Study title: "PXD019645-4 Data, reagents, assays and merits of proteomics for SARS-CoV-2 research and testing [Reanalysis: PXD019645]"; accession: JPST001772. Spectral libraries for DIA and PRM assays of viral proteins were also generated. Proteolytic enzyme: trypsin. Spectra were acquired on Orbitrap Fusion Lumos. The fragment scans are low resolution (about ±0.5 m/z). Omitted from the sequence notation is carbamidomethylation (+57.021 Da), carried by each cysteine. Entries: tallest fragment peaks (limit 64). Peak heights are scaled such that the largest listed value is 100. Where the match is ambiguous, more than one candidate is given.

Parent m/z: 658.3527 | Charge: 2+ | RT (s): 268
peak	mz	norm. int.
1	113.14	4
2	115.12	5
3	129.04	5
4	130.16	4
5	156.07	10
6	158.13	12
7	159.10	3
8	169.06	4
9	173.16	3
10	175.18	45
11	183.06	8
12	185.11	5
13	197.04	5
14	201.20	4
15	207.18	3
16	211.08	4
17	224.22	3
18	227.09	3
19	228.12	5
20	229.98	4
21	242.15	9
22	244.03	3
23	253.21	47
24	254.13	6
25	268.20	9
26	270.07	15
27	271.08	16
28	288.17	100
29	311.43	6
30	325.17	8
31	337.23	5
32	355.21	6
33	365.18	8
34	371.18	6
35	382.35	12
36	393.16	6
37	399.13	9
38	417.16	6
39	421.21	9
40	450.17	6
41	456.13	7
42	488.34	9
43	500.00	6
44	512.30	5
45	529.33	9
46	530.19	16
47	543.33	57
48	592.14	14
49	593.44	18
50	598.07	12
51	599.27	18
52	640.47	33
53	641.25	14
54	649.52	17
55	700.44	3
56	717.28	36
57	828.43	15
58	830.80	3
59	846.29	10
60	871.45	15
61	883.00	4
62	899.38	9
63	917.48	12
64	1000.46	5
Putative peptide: LREAETQAEIR (0.99)
Elemental formula: C54H94N18O20 | Calculated mass: 1314.6892 Da | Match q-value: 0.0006 | Order taken from the database: L1-R2, T6-Q7
Interpreted peaks: y1 +R at 175.18, y2 +I at 288.17, y3 +E at 417.16, y4 +A at 488.34, y6 +TQ at 717.28, y7 +E at 846.29, y8 +A at 917.48, b2 +LR at 270.07, b3 +E at 399.13, b5 +AE at 599.27, b7 +TQ at 828.43, b8 +A at 899.38, y1-NH3 at 158.13, y2-NH3 at 271.08, b2-NH3 at 253.21, b3-NH3 at 382.35, a2 at 242.15, a3 at 371.18, a8 at 871.45, a9 at 1000.46, p-H2O++ at 649.52